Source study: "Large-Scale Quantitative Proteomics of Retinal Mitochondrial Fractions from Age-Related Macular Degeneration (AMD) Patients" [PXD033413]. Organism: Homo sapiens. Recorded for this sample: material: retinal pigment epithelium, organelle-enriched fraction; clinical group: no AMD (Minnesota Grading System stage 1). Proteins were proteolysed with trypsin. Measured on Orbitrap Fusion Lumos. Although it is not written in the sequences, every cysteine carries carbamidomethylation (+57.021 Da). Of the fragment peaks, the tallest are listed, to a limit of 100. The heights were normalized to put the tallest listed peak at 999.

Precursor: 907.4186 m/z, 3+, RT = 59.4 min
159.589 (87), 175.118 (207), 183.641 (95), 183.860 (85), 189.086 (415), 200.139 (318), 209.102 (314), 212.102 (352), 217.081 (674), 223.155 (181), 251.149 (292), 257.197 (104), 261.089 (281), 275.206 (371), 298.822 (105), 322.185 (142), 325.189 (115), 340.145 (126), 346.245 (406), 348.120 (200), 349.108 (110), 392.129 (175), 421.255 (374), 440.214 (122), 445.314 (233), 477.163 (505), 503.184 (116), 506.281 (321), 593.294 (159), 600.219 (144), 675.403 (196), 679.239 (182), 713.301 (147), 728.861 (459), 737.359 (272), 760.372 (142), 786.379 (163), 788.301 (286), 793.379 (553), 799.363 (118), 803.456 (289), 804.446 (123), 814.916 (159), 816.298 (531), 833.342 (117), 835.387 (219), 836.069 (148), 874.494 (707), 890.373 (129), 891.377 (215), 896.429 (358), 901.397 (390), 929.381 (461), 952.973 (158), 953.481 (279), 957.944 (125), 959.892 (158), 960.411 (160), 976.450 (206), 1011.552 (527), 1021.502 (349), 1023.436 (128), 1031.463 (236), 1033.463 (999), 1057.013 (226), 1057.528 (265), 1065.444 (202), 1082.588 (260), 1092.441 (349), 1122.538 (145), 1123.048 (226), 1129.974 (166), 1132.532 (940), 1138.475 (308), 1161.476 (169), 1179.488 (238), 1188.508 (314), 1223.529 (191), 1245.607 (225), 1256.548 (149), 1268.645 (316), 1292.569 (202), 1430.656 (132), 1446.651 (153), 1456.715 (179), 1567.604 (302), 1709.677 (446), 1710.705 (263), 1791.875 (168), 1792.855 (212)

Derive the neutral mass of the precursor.
With 1.00728 as the proton mass, (m/z − 1.00728) × 3 = 2719.234 Da.

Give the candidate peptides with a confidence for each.
SEMEMAHLYSLCDAAHAQTEVAKK
Conf.: very high, 99%
Close rivals: nothing close

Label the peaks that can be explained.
[(275.206, "y2"), (346.245, "y3"), (445.314, "y4"), (675.403, "y6"), (803.456, "y7"), (874.494, "y8"), (1011.552, "y9"), (506.281, "y9++"), (1082.588, "y10"), (1268.645, "y12"), (814.916, "y15++"), (1791.875, "y16"), (896.429, "y16++"), (952.973, "y17++"), (1021.502, "y18++"), (1057.013, "y19++"), (1122.538, "y20++"), (835.387, "y22+++"), (217.081, "b2"), (348.120, "b3"), (477.163, "b4"), (679.239, "b6"), (816.298, "b7"), (929.381, "b8"), (1092.441, "b9"), (1179.488, "b10"), (1292.569, "b11"), (1567.604, "b13"), (1709.677, "b15"), (1023.436, "b18++"), (1138.475, "b20++"), (1223.529, "b22++"), (257.197, "y2-H2O"), (1161.476, "b10-H2O"), (1065.444, "b19-NH3++"), (1129.974, "b20-NH3++"), (189.086, "a2"), (788.301, "a7"), (901.397, "precursor-H2O+++"), (200.139, "int. AK"), (209.102, "int. AH"), (223.155, "int. HL-CO"), (251.149, "int. HL"), (261.089, "int. EM"), (322.185, "int. AHL"), (340.145, "int. MAH"), (392.129, "int. MEM"), (953.481, "y17++ isotope"), (1123.048, "y20++ isotope")]